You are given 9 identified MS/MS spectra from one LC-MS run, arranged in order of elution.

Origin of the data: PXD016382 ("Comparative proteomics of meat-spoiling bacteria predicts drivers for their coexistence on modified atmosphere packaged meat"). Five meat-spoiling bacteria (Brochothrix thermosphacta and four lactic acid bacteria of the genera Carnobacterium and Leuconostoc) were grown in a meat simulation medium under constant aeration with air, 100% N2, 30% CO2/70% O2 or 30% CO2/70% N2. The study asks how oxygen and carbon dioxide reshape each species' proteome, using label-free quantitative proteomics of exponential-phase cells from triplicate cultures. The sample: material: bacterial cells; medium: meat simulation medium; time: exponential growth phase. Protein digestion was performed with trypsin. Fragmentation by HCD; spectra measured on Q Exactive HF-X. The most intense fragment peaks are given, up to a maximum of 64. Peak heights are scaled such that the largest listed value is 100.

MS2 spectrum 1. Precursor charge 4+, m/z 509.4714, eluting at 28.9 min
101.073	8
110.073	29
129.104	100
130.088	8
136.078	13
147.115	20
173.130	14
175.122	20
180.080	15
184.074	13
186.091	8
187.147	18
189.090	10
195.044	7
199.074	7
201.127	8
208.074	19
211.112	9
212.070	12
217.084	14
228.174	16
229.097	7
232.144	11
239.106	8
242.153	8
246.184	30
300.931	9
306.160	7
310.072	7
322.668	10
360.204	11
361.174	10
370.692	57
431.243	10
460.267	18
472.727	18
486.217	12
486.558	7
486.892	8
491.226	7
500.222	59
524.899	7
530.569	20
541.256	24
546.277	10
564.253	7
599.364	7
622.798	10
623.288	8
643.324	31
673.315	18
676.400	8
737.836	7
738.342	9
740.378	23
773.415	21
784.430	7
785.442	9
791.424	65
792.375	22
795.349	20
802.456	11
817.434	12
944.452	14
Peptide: NNDTDETYHGFENHQGR picked at isotope +1
ID confidence: 0.99
Lower-ranked matches: none in contention
Bond coverage: 11 of 16
Order not fixed by the main ion series: T7-Y8, G10-E12, N13-H14
Interpreted peaks:
101.073	8	immonium Q
110.073	29	immonium H
129.104	100	unknown
130.088	8	unknown
136.078	13	immonium Y
147.115	20	unknown
173.130	14	unknown
175.122	20	y1
180.080	15	unknown
184.074	13	unknown
186.091	8	unknown
187.147	18	unknown
189.090	10	unknown
195.044	7	unknown
199.074	7	unknown
201.127	8	unknown
208.074	19	unknown
211.112	9	unknown
212.070	12	b2-NH3
217.084	14	unknown
228.174	16	unknown
229.097	7	b2
232.144	11	y2
239.106	8	unknown
242.153	8	unknown
246.184	30	unknown
300.931	9	unknown
306.160	7	y5²⁺
310.072	7	unknown
322.668	10	unknown
360.204	11	y3
361.174	10	y9³⁺
370.692	57	unknown
431.243	10	unknown
460.267	18	unknown
472.727	18	y8²⁺
486.217	12	unknown
486.558	7	unknown
486.892	8	unknown
491.226	7	unknown
500.222	59	unknown
524.899	7	unknown
530.569	20	y13³⁺
541.256	24	y9²⁺
546.277	10	unknown
564.253	7	y14³⁺
599.364	7	unknown
622.798	10	unknown
623.288	8	unknown
643.324	31	unknown
673.315	18	y11²⁺
676.400	8	unknown
737.836	7	y12²⁺
738.342	9	y12²⁺ 13C
740.378	23	unknown
773.415	21	unknown
784.430	7	unknown
785.442	9	unknown
791.424	65	unknown
792.375	22	unknown
795.349	20	y13²⁺
802.456	11	unknown
817.434	12	unknown
944.452	14	y8

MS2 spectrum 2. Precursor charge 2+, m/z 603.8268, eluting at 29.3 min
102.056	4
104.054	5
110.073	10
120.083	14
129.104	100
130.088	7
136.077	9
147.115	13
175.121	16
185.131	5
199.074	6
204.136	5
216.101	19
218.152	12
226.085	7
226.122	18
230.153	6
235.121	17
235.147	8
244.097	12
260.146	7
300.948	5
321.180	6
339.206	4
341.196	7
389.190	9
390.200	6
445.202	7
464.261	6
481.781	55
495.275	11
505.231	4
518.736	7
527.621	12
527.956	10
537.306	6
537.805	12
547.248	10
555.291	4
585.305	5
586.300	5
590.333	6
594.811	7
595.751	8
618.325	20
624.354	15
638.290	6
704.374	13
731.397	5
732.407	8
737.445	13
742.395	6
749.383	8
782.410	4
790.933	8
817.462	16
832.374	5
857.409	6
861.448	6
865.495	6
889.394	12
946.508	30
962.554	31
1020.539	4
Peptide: MKELNSSQIR picked at isotope +1
ID confidence: 0.99
Lower-ranked matches: none in contention
Bond coverage: 6 of 9
Order not fixed by the main ion series: S6-I9
Interpreted peaks:
102.056	4	immonium E
104.054	5	immonium M
110.073	10	unknown
120.083	14	unknown
129.104	100	unknown
130.088	7	unknown
136.077	9	unknown
147.115	13	unknown
175.121	16	y1
185.131	5	unknown
199.074	6	unknown
204.136	5	unknown
216.101	19	unknown
218.152	12	unknown
226.085	7	unknown
226.122	18	unknown
230.153	6	unknown
235.121	17	unknown
235.147	8	unknown
244.097	12	unknown
260.146	7	b2
300.948	5	unknown
321.180	6	unknown
339.206	4	unknown
341.196	7	unknown
389.190	9	b3
390.200	6	unknown
445.202	7	unknown
464.261	6	unknown
481.781	55	unknown
495.275	11	unknown
505.231	4	unknown
518.736	7	unknown
527.621	12	unknown
527.956	10	unknown
537.306	6	unknown
537.805	12	y9²⁺
547.248	10	unknown
555.291	4	unknown
585.305	5	unknown
586.300	5	unknown
590.333	6	y5
594.811	7	parent-NH3²⁺
595.751	8	unknown
618.325	20	unknown
624.354	15	unknown
638.290	6	unknown
704.374	13	y6
731.397	5	unknown
732.407	8	unknown
737.445	13	unknown
742.395	6	unknown
749.383	8	unknown
782.410	4	unknown
790.933	8	unknown
817.462	16	y7
832.374	5	unknown
857.409	6	unknown
861.448	6	unknown
865.495	6	unknown
889.394	12	unknown
946.508	30	y8
962.554	31	unknown
1020.539	4	unknown

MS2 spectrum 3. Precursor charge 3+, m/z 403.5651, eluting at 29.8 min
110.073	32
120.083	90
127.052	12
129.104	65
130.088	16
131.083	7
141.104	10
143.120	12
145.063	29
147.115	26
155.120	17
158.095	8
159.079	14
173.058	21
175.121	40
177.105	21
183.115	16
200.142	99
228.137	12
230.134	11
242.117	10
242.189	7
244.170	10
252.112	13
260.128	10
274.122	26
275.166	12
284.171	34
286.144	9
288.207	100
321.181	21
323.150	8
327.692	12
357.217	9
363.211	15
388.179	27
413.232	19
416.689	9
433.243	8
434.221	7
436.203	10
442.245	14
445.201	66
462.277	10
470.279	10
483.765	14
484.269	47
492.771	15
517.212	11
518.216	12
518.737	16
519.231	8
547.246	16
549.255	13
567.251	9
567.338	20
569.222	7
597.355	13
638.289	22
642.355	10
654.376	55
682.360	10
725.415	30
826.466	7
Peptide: N[Deamidated]GIIKDPSVHK
ID confidence: 0.90
Lower-ranked matches: none in contention
Bond coverage: 6 of 10
Order not fixed by the main ion series: N1-G2, I4-K5, S8-H10
Interpreted peaks:
110.073	32	immonium H
120.083	90	unknown
127.052	12	unknown
129.104	65	y1-H2O
130.088	16	y1-NH3
131.083	7	unknown
141.104	10	unknown
143.120	12	unknown
145.063	29	a2
147.115	26	y1
155.120	17	unknown
158.095	8	unknown
159.079	14	unknown
173.058	21	b2
175.121	40	unknown
177.105	21	unknown
183.115	16	unknown
200.142	99	unknown
228.137	12	unknown
230.134	11	unknown
242.117	10	unknown
242.189	7	unknown
244.170	10	unknown
252.112	13	unknown
260.128	10	unknown
274.122	26	unknown
275.166	12	y5-H2O²⁺
284.171	34	unknown
286.144	9	b3
288.207	100	unknown
321.181	21	unknown
323.150	8	unknown
327.692	12	unknown
357.217	9	unknown
363.211	15	unknown
388.179	27	unknown
413.232	19	unknown
416.689	9	unknown
433.243	8	unknown
434.221	7	unknown
436.203	10	unknown
442.245	14	unknown
445.201	66	unknown
462.277	10	y8²⁺
470.279	10	y4
483.765	14	unknown
484.269	47	unknown
492.771	15	unknown
517.212	11	unknown
518.216	12	unknown
518.737	16	unknown
519.231	8	unknown
547.246	16	unknown
549.255	13	unknown
567.251	9	unknown
567.338	20	y5
569.222	7	unknown
597.355	13	unknown
638.289	22	unknown
642.355	10	b6
654.376	55	unknown
682.360	10	y6
725.415	30	unknown
826.466	7	unknown

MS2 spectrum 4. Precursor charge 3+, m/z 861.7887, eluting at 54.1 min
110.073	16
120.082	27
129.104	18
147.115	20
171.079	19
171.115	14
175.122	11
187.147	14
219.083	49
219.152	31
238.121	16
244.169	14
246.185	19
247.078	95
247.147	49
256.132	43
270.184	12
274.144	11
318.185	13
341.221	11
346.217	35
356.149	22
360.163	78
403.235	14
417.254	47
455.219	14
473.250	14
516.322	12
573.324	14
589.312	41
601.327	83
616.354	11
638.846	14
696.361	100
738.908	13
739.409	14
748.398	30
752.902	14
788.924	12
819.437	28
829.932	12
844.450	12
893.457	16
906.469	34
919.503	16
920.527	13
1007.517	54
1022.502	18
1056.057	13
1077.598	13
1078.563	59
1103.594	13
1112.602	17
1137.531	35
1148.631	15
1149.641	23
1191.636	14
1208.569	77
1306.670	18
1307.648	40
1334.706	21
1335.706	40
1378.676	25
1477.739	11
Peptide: DMLLNKPIHDVDIATSAFPEEVK picked at isotope +1
ID confidence: 0.99
Lower-ranked matches: none in contention
Bond coverage: 14 of 22
Order not fixed by the main ion series: D1-M2, N5-D10, P19-E21
Interpreted peaks:
110.073	16	immonium H
120.082	27	immonium F
129.104	18	y1-H2O
147.115	20	y1
171.079	19	unknown
171.115	14	unknown
175.122	11	unknown
187.147	14	unknown
219.083	49	a2
219.152	31	unknown
238.121	16	unknown
244.169	14	unknown
246.185	19	y2
247.078	95	b2
247.147	49	unknown
256.132	43	unknown
270.184	12	unknown
274.144	11	unknown
318.185	13	unknown
341.221	11	int. LLN
346.217	35	unknown
356.149	22	int. PEE
360.163	78	b3
403.235	14	unknown
417.254	47	unknown
455.219	14	int. PEEV
473.250	14	b4
516.322	12	unknown
573.324	14	unknown
589.312	41	b10²⁺
601.327	83	y5
616.354	11	unknown
638.846	14	b11²⁺
696.361	100	b12²⁺
738.908	13	unknown
739.409	14	unknown
748.398	30	y6
752.902	14	b13²⁺
788.924	12	unknown
819.437	28	y7
829.932	12	unknown
844.450	12	unknown
893.457	16	unknown
906.469	34	y8
919.503	16	unknown
920.527	13	unknown
1007.517	54	y9
1022.502	18	unknown
1056.057	13	unknown
1077.598	13	unknown
1078.563	59	y10
1103.594	13	y20-NH3²⁺
1112.602	17	unknown
1137.531	35	unknown
1148.631	15	unknown
1149.641	23	unknown
1191.636	14	y11
1208.569	77	unknown
1306.670	18	y12
1307.648	40	unknown
1334.706	21	unknown
1335.706	40	unknown
1378.676	25	unknown
1477.739	11	unknown

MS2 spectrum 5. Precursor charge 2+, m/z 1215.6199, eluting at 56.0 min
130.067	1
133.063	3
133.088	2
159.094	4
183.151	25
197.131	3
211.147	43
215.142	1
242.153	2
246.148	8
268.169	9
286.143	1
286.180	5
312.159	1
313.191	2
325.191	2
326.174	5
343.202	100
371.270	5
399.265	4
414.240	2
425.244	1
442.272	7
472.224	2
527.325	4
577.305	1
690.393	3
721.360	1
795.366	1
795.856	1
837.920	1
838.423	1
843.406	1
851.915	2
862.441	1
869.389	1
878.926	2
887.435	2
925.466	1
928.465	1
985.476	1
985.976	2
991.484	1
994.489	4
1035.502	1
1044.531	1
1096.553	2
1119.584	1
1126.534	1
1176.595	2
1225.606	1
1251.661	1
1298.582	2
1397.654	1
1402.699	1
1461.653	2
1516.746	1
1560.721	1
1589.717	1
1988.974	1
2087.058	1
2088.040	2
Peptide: LTAIQYGDEKGPENWAVDVPLN picked at isotope +1
ID confidence: 0.99
Lower-ranked matches: none in contention
Bond coverage: 17 of 21
Order not fixed by the main ion series: L1-T2, G7-D8, P12-E13, V17-D18
Interpreted peaks:
130.067	1	unknown
133.063	3	y1
133.088	2	unknown
159.094	4	immonium W
183.151	25	int. PL-CO
197.131	3	b2-H2O
211.147	43	int. PL
215.142	1	b2
242.153	2	int. IQ
246.148	8	y2
268.169	9	b3-H2O
286.143	1	int. AVD
286.180	5	b3
312.159	1	int. DVP
313.191	2	int. AIQ
325.191	2	y3-H2O
326.174	5	y3-NH3
343.202	100	y3
371.270	5	a4
399.265	4	b4
414.240	2	int. TAIQ
425.244	1	y4-NH3
442.272	7	y4
472.224	2	int. WAVD
527.325	4	b5
577.305	1	unknown
690.393	3	b6
721.360	1	unknown
795.366	1	unknown
795.856	1	unknown
837.920	1	unknown
838.423	1	unknown
843.406	1	b15-NH3²⁺
851.915	2	b15²⁺
862.441	1	b8
869.389	1	unknown
878.926	2	b16-NH3²⁺
887.435	2	b16²⁺
925.466	1	unknown
928.465	1	b17-NH3²⁺
985.476	1	b18-H2O²⁺
985.976	2	b18-NH3²⁺
991.484	1	b9
994.489	4	b18²⁺
1035.502	1	b19-NH3²⁺
1044.531	1	unknown
1096.553	2	unknown
1119.584	1	b10
1126.534	1	unknown
1176.595	2	b11
1225.606	1	unknown
1251.661	1	unknown
1298.582	2	unknown
1397.654	1	unknown
1402.699	1	b13
1461.653	2	unknown
1516.746	1	b14
1560.721	1	unknown
1589.717	1	unknown
1988.974	1	unknown
2087.058	1	unknown
2088.040	2	unknown

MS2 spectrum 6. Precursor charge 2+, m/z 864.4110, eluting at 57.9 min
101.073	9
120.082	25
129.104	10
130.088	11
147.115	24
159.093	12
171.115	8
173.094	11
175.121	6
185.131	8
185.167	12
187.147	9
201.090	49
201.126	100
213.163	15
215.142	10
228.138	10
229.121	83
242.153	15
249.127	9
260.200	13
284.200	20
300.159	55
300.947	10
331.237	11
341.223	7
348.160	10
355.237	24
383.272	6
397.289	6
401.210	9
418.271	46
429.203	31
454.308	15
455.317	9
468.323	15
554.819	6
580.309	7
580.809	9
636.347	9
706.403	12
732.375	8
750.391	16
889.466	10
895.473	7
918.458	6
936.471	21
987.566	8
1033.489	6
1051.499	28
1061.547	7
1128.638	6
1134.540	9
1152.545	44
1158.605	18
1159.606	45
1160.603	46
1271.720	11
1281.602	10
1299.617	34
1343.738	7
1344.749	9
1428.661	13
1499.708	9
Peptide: DIAEFTDWNW[Dioxidation]SALK
ID confidence: 0.90
Lower-ranked matches: none in contention
Bond coverage: 12 of 13
Order not fixed by the main ion series: D1-I2
Interpreted peaks:
101.073	9	unknown
120.082	25	immonium F
129.104	10	y1-H2O
130.088	11	y1-NH3
147.115	24	y1
159.093	12	immonium W
171.115	8	unknown
173.094	11	int. AE-CO
175.121	6	unknown
185.131	8	int. IA
185.167	12	unknown
187.147	9	unknown
201.090	49	int. AE
201.126	100	a2
213.163	15	unknown
215.142	10	unknown
228.138	10	unknown
229.121	83	b2
242.153	15	unknown
249.127	9	int. FT
260.200	13	y2
284.200	20	unknown
300.159	55	b3
300.947	10	unknown
331.237	11	y3
341.223	7	unknown
348.160	10	int. AEF
355.237	24	unknown
383.272	6	unknown
397.289	6	unknown
401.210	9	a4
418.271	46	y4
429.203	31	b4
454.308	15	unknown
455.317	9	unknown
468.323	15	unknown
554.819	6	unknown
580.309	7	unknown
580.809	9	unknown
636.347	9	y5
706.403	12	unknown
732.375	8	y6-H2O
750.391	16	y6
889.466	10	unknown
895.473	7	unknown
918.458	6	y7-H2O
936.471	21	y7
987.566	8	unknown
1033.489	6	y8-H2O
1051.499	28	y8
1061.547	7	unknown
1128.638	6	unknown
1134.540	9	y9-H2O
1152.545	44	y9
1158.605	18	unknown
1159.606	45	unknown
1160.603	46	unknown
1271.720	11	unknown
1281.602	10	y10-H2O
1299.617	34	y10
1343.738	7	unknown
1344.749	9	unknown
1428.661	13	y11
1499.708	9	y12

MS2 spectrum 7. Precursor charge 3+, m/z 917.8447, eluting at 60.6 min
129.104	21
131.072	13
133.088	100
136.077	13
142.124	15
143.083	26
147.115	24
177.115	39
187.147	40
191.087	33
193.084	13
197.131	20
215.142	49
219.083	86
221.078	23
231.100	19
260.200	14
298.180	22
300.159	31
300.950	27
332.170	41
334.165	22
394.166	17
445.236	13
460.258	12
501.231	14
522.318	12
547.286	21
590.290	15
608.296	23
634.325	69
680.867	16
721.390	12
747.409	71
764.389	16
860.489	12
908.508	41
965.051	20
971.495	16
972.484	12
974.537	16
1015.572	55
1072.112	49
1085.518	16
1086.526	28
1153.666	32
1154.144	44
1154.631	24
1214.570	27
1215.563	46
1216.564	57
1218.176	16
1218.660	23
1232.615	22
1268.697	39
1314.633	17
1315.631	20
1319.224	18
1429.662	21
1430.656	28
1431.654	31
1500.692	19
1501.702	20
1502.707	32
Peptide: ITTEYITLTQLLKEENIISSGGQAK picked at isotope +1
ID confidence: 0.99
Lower-ranked matches: none in contention
Bond coverage: 17 of 24
Order not fixed by the main ion series: T9-L12, G21-A24
Interpreted peaks:
129.104	21	y1-H2O
131.072	13	unknown
133.088	100	unknown
136.077	13	immonium Y
142.124	15	unknown
143.083	26	unknown
147.115	24	y1
177.115	39	unknown
187.147	40	a2
191.087	33	unknown
193.084	13	unknown
197.131	20	b2-H2O
215.142	49	b2
219.083	86	unknown
221.078	23	unknown
231.100	19	int. TE
260.200	14	unknown
298.180	22	b3-H2O
300.159	31	unknown
300.950	27	unknown
332.170	41	unknown
334.165	22	unknown
394.166	17	int. TEY
445.236	13	b4
460.258	12	y5
501.231	14	unknown
522.318	12	unknown
547.286	21	y6
590.290	15	b5-H2O
608.296	23	b5
634.325	69	y7
680.867	16	y13²⁺
721.390	12	b6
747.409	71	y8
764.389	16	unknown
860.489	12	y9
908.508	41	y17²⁺
965.051	20	y18²⁺
971.495	16	unknown
972.484	12	unknown
974.537	16	y10
1015.572	55	y19²⁺
1072.112	49	y20²⁺
1085.518	16	unknown
1086.526	28	unknown
1153.666	32	unknown
1154.144	44	unknown
1154.631	24	unknown
1214.570	27	unknown
1215.563	46	unknown
1216.564	57	unknown
1218.176	16	y22²⁺
1218.660	23	unknown
1232.615	22	y12
1268.697	39	y23²⁺
1314.633	17	unknown
1315.631	20	unknown
1319.224	18	y24²⁺
1429.662	21	unknown
1430.656	28	unknown
1431.654	31	unknown
1500.692	19	unknown
1501.702	20	unknown
1502.707	32	unknown

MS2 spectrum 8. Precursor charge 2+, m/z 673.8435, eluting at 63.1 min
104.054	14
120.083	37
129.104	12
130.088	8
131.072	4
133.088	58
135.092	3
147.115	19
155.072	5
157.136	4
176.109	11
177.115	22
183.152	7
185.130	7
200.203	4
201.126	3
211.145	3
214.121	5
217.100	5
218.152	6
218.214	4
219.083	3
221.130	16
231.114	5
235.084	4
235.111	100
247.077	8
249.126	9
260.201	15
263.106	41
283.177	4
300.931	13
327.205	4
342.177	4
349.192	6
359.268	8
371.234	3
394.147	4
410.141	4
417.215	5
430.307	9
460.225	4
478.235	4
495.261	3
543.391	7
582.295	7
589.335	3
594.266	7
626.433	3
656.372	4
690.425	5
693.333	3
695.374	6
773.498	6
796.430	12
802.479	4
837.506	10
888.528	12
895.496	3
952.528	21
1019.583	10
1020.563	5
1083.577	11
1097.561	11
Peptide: DFMDFM[Oxidation]IAVLK picked at isotope +1
ID confidence: 0.99
Lower-ranked matches: none in contention
Bond coverage: 9 of 10
Order not fixed by the main ion series: D1-F2
Interpreted peaks:
104.054	14	immonium M
120.083	37	immonium F
129.104	12	y1-H2O
130.088	8	y1-NH3
131.072	4	unknown
133.088	58	unknown
135.092	3	unknown
147.115	19	y1
155.072	5	unknown
157.136	4	int. IA-CO
176.109	11	unknown
177.115	22	unknown
183.152	7	unknown
185.130	7	int. IA
200.203	4	unknown
201.126	3	unknown
211.145	3	unknown
214.121	5	unknown
217.100	5	unknown
218.152	6	unknown
218.214	4	unknown
219.083	3	int. MD-CO
221.130	16	unknown
231.114	5	unknown
235.084	4	unknown
235.111	100	a2
247.077	8	int. MD
249.126	9	unknown
260.201	15	y2
263.106	41	b2
283.177	4	unknown
300.931	13	unknown
327.205	4	unknown
342.177	4	unknown
349.192	6	unknown
359.268	8	y3
371.234	3	unknown
394.147	4	b3
410.141	4	int. DFM[Oxidation]
417.215	5	unknown
430.307	9	y4
460.225	4	unknown
478.235	4	unknown
495.261	3	unknown
543.391	7	y5
582.295	7	unknown
589.335	3	unknown
594.266	7	unknown
626.433	3	y6-CH4SO
656.372	4	unknown
690.425	5	y6
693.333	3	unknown
695.374	6	unknown
773.498	6	y7-CH4SO
796.430	12	unknown
802.479	4	unknown
837.506	10	y7
888.528	12	y8-CH4SO
895.496	3	unknown
952.528	21	y8
1019.583	10	unknown
1020.563	5	unknown
1083.577	11	y9
1097.561	11	unknown

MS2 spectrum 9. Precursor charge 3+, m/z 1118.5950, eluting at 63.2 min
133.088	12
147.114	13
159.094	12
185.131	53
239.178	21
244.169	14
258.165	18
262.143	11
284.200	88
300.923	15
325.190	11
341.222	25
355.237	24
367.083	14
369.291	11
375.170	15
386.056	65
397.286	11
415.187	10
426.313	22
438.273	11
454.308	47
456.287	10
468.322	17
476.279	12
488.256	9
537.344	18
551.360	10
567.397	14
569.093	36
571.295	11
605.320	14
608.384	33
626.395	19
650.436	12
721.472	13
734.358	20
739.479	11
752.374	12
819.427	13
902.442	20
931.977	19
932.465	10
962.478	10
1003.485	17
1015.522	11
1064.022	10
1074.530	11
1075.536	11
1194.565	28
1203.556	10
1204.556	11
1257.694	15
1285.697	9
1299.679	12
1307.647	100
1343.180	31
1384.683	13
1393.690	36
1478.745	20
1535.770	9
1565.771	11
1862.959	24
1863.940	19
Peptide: IAVLGLTAPYNLTYPSLGWKPYDVDETIDK picked at isotope +1
ID confidence: 0.99
Lower-ranked matches: none in contention
Bond coverage: 16 of 29
Order not fixed by the main ion series: I1-A2, P9-L12, T13-Y14, P15-L17, G18-K20, P21-D23, V24-D25, T27-I28
Interpreted peaks:
133.088	12	unknown
147.114	13	y1
159.094	12	immonium W
185.131	53	b2
239.178	21	unknown
244.169	14	unknown
258.165	18	unknown
262.143	11	y2
284.200	88	b3
300.923	15	unknown
325.190	11	unknown
341.222	25	int. AVLG
355.237	24	unknown
367.083	14	unknown
369.291	11	a4
375.170	15	int. PYN
386.056	65	unknown
397.286	11	b4
415.187	10	unknown
426.313	22	a5
438.273	11	unknown
454.308	47	b5
456.287	10	unknown
468.322	17	unknown
476.279	12	y4
488.256	9	int. PYNL
537.344	18	unknown
551.360	10	unknown
567.397	14	b6
569.093	36	unknown
571.295	11	unknown
605.320	14	y5
608.384	33	unknown
626.395	19	unknown
650.436	12	b7-H2O
721.472	13	b8-H2O
734.358	20	unknown
739.479	11	b8
752.374	12	int. PYNLTY
819.427	13	y7
902.442	20	unknown
931.977	19	y16²⁺
932.465	10	unknown
962.478	10	unknown
1003.485	17	unknown
1015.522	11	unknown
1064.022	10	y18²⁺
1074.530	11	unknown
1075.536	11	unknown
1194.565	28	y10
1203.556	10	unknown
1204.556	11	unknown
1257.694	15	unknown
1285.697	9	unknown
1299.679	12	unknown
1307.647	100	y22²⁺
1343.180	31	y23²⁺
1384.683	13	y24-H2O²⁺
1393.690	36	y24²⁺
1478.745	20	y26²⁺
1535.770	9	unknown
1565.771	11	y13
1862.959	24	y16
1863.940	19	unknown